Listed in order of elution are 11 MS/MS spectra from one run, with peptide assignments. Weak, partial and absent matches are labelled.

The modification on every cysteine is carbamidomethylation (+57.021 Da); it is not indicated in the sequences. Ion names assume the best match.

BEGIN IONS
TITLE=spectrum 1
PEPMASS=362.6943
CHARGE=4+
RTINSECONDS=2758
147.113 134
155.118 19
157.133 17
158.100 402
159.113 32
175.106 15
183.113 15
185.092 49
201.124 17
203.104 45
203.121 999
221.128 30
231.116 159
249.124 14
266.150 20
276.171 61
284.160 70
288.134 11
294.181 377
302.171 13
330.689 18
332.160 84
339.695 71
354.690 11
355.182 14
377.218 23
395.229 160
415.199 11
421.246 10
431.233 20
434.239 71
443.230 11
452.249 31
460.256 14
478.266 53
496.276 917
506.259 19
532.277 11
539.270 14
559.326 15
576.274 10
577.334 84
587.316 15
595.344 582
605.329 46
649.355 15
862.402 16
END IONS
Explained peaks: 157.133 -> a2, 288.134 -> y6^3+, 539.270 -> y8^2+, 862.402 -> y6
Best match: AISVSKDEEWKR
ID confidence: 60%
Not ruled out: another sequence or form (confidence 40%)
Measured neutral mass: 1446.748 Da

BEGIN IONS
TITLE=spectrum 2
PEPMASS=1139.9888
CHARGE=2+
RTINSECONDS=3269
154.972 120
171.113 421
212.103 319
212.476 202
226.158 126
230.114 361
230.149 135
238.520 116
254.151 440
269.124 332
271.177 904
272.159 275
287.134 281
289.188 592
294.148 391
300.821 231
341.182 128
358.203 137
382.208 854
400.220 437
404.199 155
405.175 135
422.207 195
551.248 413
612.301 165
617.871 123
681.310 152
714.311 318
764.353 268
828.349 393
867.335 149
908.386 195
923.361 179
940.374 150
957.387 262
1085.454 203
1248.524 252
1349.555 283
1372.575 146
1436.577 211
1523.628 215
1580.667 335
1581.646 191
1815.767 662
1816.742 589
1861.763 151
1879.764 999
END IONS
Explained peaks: 171.113 -> b2, 212.103 -> int(TQ-H2O), 230.114 -> int(TQ), 230.149 -> y2-CH4SO, 254.151 -> b3-H2O, 269.124 -> int(GTQ-H2O), 272.159 -> b3, 287.134 -> int(GTQ), 294.148 -> y2, 382.208 -> b4-H2O, 400.220 -> b4, 405.175 -> y3-NH3, 422.207 -> y3, 551.248 -> y4, 612.301 -> b6, 681.310 -> b7-H2O, 714.311 -> y5, 764.353 -> y6-CH4SO, 828.349 -> y6, 908.386 -> y16-CH4SO^2+, 940.374 -> y16^2+, 957.387 -> y7, 1085.454 -> y8, 1248.524 -> y9, 1349.555 -> y10, 1436.577 -> y11, 1523.628 -> y12, 1580.667 -> y13, 1815.767 -> y16-CH4SO, 1861.763 -> y16-H2O, 1879.764 -> y16
Best match: LGTQPDSGSSTYQENYEQM[Oxidation]K
ID confidence: 99%
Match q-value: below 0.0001; Measured neutral mass: 2277.963 Da

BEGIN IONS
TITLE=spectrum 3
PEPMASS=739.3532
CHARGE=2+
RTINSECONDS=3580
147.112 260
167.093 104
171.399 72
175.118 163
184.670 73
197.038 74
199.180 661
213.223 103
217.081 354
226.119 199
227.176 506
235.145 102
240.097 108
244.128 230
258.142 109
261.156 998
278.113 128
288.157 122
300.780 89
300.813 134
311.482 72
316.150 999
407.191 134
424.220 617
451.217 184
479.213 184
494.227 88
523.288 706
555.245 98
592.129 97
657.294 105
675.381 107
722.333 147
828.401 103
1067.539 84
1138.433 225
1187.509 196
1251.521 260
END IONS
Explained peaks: 147.112 -> y1, 199.180 -> a2, 227.176 -> b2, 258.142 -> y2-H2O, 494.227 -> y4, 657.294 -> y5, 1138.433 -> y9, 1251.521 -> y10
Best match: ILLDNDHYAM[Oxidation]EK
ID confidence: 90%
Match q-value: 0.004; Measured neutral mass: 1476.692 Da

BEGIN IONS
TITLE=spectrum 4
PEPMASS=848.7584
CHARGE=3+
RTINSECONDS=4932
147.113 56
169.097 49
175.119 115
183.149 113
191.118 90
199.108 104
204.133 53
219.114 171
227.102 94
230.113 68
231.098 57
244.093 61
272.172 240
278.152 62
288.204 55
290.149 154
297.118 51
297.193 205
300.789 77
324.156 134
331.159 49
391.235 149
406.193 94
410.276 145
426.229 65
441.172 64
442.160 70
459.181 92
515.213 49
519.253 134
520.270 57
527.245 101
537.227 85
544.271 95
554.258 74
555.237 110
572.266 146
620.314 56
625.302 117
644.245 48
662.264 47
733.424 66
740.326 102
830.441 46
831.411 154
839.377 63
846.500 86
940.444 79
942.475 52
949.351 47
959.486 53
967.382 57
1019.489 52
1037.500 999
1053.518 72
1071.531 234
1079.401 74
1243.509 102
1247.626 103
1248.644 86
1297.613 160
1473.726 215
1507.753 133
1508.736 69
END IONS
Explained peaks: 169.097 -> int(PA), 175.119 -> y1, 199.108 -> int(PT), 227.102 -> int(EP), 231.098 -> int(TE), 272.172 -> y2, 297.193 -> int(PAK), 324.156 -> int(PEP), 410.276 -> int(PAKI), 426.229 -> int(EPAK), 515.213 -> b6-H2O, 519.253 -> y9^2+, 520.270 -> y4-H2O, 625.302 -> y5, 644.245 -> b7-H2O, 662.264 -> b7, 740.326 -> y6, 940.444 -> y8, 1019.489 -> y9-H2O, 1037.500 -> y9, 1053.518 -> b11-H2O, 1071.531 -> b11, 1247.626 -> y11, 1297.613 -> b13, 1473.726 -> y13, 1507.753 -> b15
Best match: GSSTEAEPAKIPEPIPTVDSHEPR
ID confidence: 90%
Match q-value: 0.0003; Measured neutral mass: 2543.253 Da

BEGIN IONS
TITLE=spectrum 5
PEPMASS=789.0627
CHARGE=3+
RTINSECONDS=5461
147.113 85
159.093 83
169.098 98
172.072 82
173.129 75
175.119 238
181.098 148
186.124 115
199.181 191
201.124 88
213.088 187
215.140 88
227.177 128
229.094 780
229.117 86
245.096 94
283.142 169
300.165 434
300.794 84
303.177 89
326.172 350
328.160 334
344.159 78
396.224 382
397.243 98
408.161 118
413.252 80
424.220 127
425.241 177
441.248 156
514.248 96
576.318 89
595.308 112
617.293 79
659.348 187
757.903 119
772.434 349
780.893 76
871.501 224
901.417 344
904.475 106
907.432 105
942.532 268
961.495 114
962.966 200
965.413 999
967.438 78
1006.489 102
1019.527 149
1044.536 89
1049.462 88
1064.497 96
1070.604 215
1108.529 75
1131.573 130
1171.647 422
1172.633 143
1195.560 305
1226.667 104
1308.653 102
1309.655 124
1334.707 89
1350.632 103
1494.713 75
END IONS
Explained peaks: 147.113 -> y1, 159.093 -> W immonium, 229.094 -> b3, 300.165 -> a4, 328.160 -> b4, 413.252 -> a5, 424.220 -> b5-NH3, 441.248 -> b5, 904.475 -> y7, 961.495 -> y8, 962.966 -> y16^2+, 1019.527 -> y17^2+, 1044.536 -> y9-CH4SO, 1108.529 -> y9, 1195.560 -> y10, 1308.653 -> y11, 1309.655 -> y11 M+1, 1494.713 -> y12
Best match: GGNVLITDTWISM[Oxidation]GQEDEKKK
ID confidence: 99%
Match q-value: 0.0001; Measured neutral mass: 2364.166 Da
Likely interfering peptide: M[Oxidation]PYTQAVINEIQR (2+), giving 175.119 -> y1, 245.096 -> b2, 303.177 -> y2, 408.161 -> b3, 659.348 -> y5, 772.434 -> y6, 871.501 -> y7, 942.532 -> y8, 1171.647 -> y10, 1334.707 -> y11

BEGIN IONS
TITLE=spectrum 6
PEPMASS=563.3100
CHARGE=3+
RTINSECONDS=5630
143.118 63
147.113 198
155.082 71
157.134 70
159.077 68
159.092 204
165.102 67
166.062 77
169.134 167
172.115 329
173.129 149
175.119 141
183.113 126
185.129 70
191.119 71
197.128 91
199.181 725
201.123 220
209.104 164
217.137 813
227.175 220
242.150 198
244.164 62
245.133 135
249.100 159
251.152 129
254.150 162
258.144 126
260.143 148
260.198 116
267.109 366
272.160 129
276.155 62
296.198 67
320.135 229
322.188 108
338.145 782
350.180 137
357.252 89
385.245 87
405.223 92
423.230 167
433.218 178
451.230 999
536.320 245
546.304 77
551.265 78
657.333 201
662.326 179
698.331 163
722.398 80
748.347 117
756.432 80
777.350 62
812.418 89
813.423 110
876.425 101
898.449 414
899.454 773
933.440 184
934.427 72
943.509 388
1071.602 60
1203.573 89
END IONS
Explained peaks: 147.113 -> y1, 217.137 -> a2, 245.133 -> b2, 260.198 -> y2, 722.398 -> y14^2+, 943.509 -> b9, 1071.602 -> y10
Best match: MIAGIMKPTAGEVELK
ID confidence: 90%
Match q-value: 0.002; Measured neutral mass: 1686.908 Da

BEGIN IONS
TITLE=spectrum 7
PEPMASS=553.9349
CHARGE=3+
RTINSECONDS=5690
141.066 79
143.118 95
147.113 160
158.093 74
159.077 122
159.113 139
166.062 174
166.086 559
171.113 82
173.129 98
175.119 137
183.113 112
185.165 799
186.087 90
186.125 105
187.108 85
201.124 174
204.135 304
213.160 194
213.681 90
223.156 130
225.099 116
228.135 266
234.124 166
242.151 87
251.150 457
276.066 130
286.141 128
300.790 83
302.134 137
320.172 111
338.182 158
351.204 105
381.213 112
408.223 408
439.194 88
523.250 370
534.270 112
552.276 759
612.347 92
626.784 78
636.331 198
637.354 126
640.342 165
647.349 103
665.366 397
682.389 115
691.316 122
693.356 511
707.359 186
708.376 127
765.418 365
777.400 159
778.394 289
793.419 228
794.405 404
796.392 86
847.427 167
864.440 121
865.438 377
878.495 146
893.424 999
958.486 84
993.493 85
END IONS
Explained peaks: 166.086 -> y1, 523.250 -> y4, 612.347 -> a6, 626.784 -> b11^2+, 640.342 -> b6, 691.316 -> b12^2+, 777.400 -> b7, 864.440 -> b8
Best match: ARESPVHSICDELF
ID confidence: 90%
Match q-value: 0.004; Measured neutral mass: 1658.783 Da
Likely interfering peptide: IHSVDLQATGLDGFGK (3+), giving 147.113 -> y1, 204.135 -> y2, 251.150 -> b2, 338.182 -> b3, 351.204 -> y3, 408.223 -> y4, 552.276 -> b5, 636.331 -> y6, 665.366 -> b6, 693.356 -> y7, 793.419 -> b7, 794.405 -> y8, 865.438 -> y9

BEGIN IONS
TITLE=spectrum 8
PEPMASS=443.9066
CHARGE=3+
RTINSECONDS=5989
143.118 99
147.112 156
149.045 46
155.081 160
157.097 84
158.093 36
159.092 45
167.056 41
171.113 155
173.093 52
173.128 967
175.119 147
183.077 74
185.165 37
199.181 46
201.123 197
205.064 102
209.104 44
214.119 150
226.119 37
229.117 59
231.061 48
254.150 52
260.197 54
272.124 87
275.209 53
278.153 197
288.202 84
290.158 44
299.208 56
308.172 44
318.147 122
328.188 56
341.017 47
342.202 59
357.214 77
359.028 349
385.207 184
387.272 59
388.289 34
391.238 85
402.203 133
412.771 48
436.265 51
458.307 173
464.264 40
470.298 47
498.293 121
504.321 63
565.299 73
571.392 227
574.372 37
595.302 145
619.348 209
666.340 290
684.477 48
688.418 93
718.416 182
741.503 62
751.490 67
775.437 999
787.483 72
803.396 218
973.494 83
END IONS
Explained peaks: 158.093 -> y1-NH3, 173.128 -> a2, 175.119 -> y1, 201.123 -> b2, 214.119 -> int(GVG), 288.202 -> y2, 308.172 -> int(GLH), 357.214 -> b4, 402.203 -> y6^2+, 565.299 -> y10^2+, 595.302 -> y4, 666.340 -> y5, 803.396 -> y6, 973.494 -> y8
Best match: SLGVGLHAFCIR
ID confidence: 99%
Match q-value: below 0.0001; Measured neutral mass: 1328.698 Da
Likely interfering peptide: IGVDLIMK (2+), giving 147.112 -> y1, 171.113 -> b2, 278.153 -> y2, 385.207 -> b4, 391.238 -> y3, 498.293 -> b5, 504.321 -> y4, 619.348 -> y5, 718.416 -> y6, 775.437 -> y7

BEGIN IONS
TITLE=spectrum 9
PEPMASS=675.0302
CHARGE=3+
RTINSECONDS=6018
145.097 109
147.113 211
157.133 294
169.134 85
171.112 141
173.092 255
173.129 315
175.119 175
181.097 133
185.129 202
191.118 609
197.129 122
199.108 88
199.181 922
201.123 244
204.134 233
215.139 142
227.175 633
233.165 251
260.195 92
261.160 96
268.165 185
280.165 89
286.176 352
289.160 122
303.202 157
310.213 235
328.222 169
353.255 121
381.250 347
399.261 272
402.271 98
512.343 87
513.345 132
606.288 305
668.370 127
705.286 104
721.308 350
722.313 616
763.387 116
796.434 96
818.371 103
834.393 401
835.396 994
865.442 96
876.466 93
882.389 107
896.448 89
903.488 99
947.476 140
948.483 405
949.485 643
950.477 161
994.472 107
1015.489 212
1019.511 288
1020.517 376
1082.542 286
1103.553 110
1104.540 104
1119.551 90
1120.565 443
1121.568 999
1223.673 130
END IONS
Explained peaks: 147.113 -> y1, 191.118 -> a2, 204.134 -> y2, 286.176 -> y3-NH3, 303.202 -> y3, 402.271 -> y4, 668.370 -> y6, 796.434 -> y7, 1223.673 -> y11
Best match: AFPTVFHSNLIQHEVVGK
ID confidence: 90%
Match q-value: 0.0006; Measured neutral mass: 2022.069 Da

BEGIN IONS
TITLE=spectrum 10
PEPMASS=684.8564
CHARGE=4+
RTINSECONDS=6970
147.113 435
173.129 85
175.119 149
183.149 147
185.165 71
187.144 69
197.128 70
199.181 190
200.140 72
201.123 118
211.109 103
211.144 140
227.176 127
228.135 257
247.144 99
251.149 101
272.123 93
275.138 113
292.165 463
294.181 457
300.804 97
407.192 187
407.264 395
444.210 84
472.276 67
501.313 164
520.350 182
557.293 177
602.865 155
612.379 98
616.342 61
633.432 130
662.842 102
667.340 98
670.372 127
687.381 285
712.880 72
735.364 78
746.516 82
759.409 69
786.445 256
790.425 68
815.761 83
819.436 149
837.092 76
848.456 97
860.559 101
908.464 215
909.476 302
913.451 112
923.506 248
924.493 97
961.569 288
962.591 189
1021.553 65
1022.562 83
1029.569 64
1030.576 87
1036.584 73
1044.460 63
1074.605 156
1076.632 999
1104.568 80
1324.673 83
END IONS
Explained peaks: 175.119 -> y1, 200.140 -> a2, 211.109 -> b2-NH3, 228.135 -> b2, 501.313 -> y4, 616.342 -> y5, 662.842 -> y12^2+, 687.381 -> y6, 786.445 -> y7, 790.425 -> y15^2+, 837.092 -> y23^3+, 923.506 -> y8, 1036.584 -> y9, 1324.673 -> y12
Best match: VQAERPDTM[Oxidation]LGVVCGALHVADVNLR
ID confidence: 90%
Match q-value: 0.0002; Measured neutral mass: 2735.396 Da
Likely interfering peptide: YKDTNLLILFK (2+), giving 147.113 -> y1, 292.165 -> b2, 294.181 -> y2, 407.192 -> b3, 407.264 -> y3, 520.350 -> y4, 633.432 -> y5, 735.364 -> b6, 746.516 -> y6, 860.559 -> y7, 1076.632 -> y9

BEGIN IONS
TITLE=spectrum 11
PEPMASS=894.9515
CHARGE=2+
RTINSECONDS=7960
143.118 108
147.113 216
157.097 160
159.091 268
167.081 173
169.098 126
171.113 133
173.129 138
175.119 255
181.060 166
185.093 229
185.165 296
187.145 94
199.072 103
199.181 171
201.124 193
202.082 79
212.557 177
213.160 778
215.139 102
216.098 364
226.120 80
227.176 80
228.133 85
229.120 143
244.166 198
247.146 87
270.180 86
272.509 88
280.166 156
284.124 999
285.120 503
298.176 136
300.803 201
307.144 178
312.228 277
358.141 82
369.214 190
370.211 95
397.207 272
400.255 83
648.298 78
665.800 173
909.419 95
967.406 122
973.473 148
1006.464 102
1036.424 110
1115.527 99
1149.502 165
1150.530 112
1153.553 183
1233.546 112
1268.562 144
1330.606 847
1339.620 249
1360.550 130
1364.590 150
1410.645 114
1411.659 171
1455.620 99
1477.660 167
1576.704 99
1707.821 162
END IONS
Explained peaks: 159.091 -> W immonium, 175.119 -> y1, 185.165 -> a2, 213.160 -> b2, 312.228 -> b3, 358.141 -> int(PME), 665.800 -> y11^2+, 973.473 -> y8, 1233.546 -> y10, 1330.606 -> y11, 1477.660 -> y12
Best match: VLVFPMEGSHWLSMR
ID confidence: 90%
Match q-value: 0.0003; Measured neutral mass: 1787.888 Da

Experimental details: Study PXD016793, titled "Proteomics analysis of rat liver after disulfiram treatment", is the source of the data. Species of origin: Rattus norvegicus. Recorded for this sample: strain: Sprague-Dawley; material: liver; treatment: disulfiram; dose: 100 mg/kg body weight; medium: standard diet; time: 12 weeks. The protein sample was treated with trypsin for digestion. MS/MS on Q Exactive, fragmentation by HCD.